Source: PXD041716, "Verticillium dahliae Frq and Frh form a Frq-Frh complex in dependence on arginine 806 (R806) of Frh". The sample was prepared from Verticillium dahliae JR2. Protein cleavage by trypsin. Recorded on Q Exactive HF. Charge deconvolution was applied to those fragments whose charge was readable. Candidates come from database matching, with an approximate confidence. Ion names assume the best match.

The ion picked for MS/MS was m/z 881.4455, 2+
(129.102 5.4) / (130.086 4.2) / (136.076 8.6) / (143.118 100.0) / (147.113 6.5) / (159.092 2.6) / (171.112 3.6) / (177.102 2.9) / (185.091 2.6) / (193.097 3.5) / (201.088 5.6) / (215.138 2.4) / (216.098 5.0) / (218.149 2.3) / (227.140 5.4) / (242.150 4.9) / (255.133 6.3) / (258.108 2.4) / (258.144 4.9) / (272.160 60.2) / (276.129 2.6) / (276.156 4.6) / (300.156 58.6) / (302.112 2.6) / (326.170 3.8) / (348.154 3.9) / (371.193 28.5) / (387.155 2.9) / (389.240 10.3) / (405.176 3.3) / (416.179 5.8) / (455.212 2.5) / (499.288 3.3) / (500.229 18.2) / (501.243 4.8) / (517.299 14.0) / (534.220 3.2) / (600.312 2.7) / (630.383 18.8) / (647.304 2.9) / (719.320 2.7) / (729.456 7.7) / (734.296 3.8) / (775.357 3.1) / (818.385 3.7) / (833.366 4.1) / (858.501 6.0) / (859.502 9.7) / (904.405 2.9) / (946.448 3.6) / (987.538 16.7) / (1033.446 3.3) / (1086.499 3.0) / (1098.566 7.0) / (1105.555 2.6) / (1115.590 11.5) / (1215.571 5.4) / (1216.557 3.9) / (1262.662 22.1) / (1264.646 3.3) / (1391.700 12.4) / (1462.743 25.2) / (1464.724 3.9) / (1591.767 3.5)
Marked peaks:
mz,ion
147.113,y(1)
276.156,y(2)
389.240,y(3)
517.299,y(4)
630.383,y(5)
729.456,y(6)
858.501,y(7)
987.538,y(8)
1115.590,y(9)
1262.662,y(10)
1391.700,y(11)
1462.743,y(12)
171.112,b(1)
300.156,b(2)
371.193,b(3)
647.304,b(5)
775.357,b(6)
904.405,b(7)
1033.446,b(8)
129.102,y(1)-H2O
130.086,y(1)-NH3
258.144,y(2)-H2O
499.288,y(4)-H2O
1098.566,y(9)-NH3
143.118,a(1)
272.160,a(2)
201.088,int EA
242.150,int LQ
258.108,int QE
348.154,int AEF
387.155,int QEE
405.176,int EFQ
534.220,int EFQE
Possible sequences: {"(cam)-LEAEFQEEVLQLEK": 0.85, "none of these": 0.15}
Mods: carbamidomethylation on the N-terminus | Elemental formula: C78H124N18O28 | Explained intensity: 77% | Backbone bonds with an ion: 13 of 13 | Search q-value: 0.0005 | Measured neutral mass: 1760.876 Da